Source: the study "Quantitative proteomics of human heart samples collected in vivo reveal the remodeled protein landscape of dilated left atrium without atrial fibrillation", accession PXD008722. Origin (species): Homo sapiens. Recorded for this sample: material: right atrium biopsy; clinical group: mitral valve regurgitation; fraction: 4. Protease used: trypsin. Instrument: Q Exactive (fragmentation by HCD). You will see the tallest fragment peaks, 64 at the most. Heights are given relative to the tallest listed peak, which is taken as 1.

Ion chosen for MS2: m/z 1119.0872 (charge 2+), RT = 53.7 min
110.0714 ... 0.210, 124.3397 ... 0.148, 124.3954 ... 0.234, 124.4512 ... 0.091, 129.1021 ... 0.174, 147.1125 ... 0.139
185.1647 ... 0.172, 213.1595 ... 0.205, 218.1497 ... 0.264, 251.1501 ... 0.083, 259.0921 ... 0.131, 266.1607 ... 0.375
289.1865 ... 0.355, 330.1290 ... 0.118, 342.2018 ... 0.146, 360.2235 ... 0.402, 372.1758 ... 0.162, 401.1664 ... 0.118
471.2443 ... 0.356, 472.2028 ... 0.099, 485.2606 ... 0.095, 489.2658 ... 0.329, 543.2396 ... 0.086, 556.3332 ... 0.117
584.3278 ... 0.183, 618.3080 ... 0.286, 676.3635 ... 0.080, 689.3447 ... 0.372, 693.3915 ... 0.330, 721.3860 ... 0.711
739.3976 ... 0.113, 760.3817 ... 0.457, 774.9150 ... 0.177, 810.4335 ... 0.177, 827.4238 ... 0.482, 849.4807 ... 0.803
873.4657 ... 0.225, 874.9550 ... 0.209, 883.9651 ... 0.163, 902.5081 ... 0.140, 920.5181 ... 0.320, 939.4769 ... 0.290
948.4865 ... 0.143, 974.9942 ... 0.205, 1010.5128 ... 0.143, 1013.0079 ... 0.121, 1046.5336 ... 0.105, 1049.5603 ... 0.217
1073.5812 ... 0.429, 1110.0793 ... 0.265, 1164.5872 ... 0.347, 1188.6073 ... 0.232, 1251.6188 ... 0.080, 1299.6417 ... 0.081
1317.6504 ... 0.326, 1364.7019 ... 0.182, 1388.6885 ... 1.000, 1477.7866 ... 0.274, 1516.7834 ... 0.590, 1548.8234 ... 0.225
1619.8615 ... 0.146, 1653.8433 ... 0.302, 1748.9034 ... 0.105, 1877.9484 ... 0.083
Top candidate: VLEELHKAEDSLLAAEEAAAK
Match probability: 0.99
Other possibilities: nothing close
Mods: none | Precursor mass error: +0.5 ppm | Share of listed intensity explained: 95% | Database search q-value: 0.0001 | Source protein: Isoform 6 of Tropomyosin alpha-1 chain (TPM1, P09493-6) | Precursor neutral mass: 2236.160 Da
Interpreted peaks: 110.0714 -> immonium H, 129.1021 -> y1-H2O, 147.1125 -> y1, 185.1647 -> a2, 213.1595 -> b2, 218.1497 -> y2, 251.1501 -> int(LH), 259.0921 -> int(EE), 266.1607 -> int(HK), 289.1865 -> y3, 330.1290 -> int(AEE), 342.2018 -> b3, 360.2235 -> y4, 372.1758 -> int(LEE), 401.1664 -> int(AAEE), 471.2443 -> b4, 485.2606 -> y10-NH3++, 489.2658 -> y5, 556.3332 -> a5, 584.3278 -> b5, 618.3080 -> y6, 689.3447 -> y7, 693.3915 -> a6, 721.3860 -> b6, 739.3976 -> b13++, 760.3817 -> y8, 774.9150 -> b14++, 810.4335 -> b15++, 827.4238 -> y16++, 849.4807 -> b7, 873.4657 -> y9, 874.9550 -> b16++, 883.9651 -> y17++, 902.5081 -> b8-H2O, 920.5181 -> b8, 939.4769 -> b17++, 948.4865 -> y18++, 974.9942 -> b18++, 1010.5128 -> b19++, 1013.0079 -> y19++, 1049.5603 -> b9, 1073.5812 -> y11, 1110.0793 -> p-H2O++, 1164.5872 -> b10, 1188.6073 -> y12, 1251.6188 -> b11, 1299.6417 -> y13-H2O, 1317.6504 -> y13, 1364.7019 -> b12, 1388.6885 -> y14, 1477.7866 -> b13, 1516.7834 -> y15, 1548.8234 -> b14, 1619.8615 -> b15, 1653.8433 -> y16, 1748.9034 -> b16, 1877.9484 -> b17